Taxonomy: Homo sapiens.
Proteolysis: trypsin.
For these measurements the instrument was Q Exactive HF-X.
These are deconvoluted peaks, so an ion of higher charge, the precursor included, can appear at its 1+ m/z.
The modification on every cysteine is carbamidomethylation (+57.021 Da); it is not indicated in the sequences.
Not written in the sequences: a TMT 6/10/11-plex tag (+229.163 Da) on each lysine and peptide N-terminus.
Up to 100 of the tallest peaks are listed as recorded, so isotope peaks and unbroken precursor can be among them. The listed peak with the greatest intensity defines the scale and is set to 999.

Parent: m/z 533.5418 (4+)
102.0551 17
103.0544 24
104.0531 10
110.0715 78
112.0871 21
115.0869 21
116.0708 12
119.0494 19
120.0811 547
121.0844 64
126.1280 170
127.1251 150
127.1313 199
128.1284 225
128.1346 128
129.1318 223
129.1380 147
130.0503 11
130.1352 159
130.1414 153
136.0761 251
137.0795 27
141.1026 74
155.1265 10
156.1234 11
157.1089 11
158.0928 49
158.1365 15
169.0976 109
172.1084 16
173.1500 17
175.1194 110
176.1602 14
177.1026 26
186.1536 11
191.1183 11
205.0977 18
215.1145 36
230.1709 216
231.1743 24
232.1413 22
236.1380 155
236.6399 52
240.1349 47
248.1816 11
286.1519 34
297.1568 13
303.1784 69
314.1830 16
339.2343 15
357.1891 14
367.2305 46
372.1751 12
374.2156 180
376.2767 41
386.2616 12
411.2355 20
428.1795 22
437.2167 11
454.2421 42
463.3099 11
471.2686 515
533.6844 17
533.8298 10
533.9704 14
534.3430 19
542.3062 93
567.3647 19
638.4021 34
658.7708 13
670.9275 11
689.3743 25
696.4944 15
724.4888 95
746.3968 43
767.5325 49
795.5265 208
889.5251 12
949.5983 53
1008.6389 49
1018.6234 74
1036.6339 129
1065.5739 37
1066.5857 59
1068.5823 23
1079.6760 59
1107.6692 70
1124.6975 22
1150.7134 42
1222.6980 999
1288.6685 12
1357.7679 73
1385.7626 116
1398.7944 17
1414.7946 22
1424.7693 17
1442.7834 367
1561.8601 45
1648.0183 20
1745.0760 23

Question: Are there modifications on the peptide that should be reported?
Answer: No modifications to list.

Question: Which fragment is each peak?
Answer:
mz,ion
175.12,y1 +R
232.14,y2 +G
303.18,y3 +A
374.22,y4 +A
471.27,y5 +P
236.14,y5(2+)
542.31,y6 +A
689.37,y7 +F
746.40,y8 +G
367.23,b1 +H
724.49,b2 +K
795.53,b3 +A
949.60,b5 +PG
1036.63,b6 +S
1107.67,b7 +A
1222.70,b8 +D
1385.76,b9 +Y
1442.78,b10 +G
157.11,y1-H2O
158.09,y1-NH3
215.11,y2-NH3
286.15,y3-NH3
357.19,y4-NH3
454.24,y5-NH3
1018.62,b6-H2O
1424.77,b10-H2O
339.23,a1
696.49,a2
767.53,a3
1008.64,a6
1079.68,a7
1357.77,a9
1414.79,a10
141.10,AP-CO internal
169.10,AP internal
177.10,GF-CO internal
205.10,GF internal
240.13,APA internal
297.16,PAAG internal
428.18,PGSAD internal
110.07,immonium H
112.09,immonium R-NH3
120.08,immonium F
136.08,immonium Y
230.17,cleaved tag
126.13,reporter ion
127.13,reporter ion
127.13,reporter ion
128.13,reporter ion
128.13,reporter ion
129.13,reporter ion
129.14,reporter ion
130.14,reporter ion
130.14,reporter ion
121.08,immonium F isotope
137.08,immonium Y isotope
231.17,cleaved tag isotope
236.64,y5(2+) isotope

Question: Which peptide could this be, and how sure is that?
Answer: HKAPGSADYGFAPAAGR (almost certain)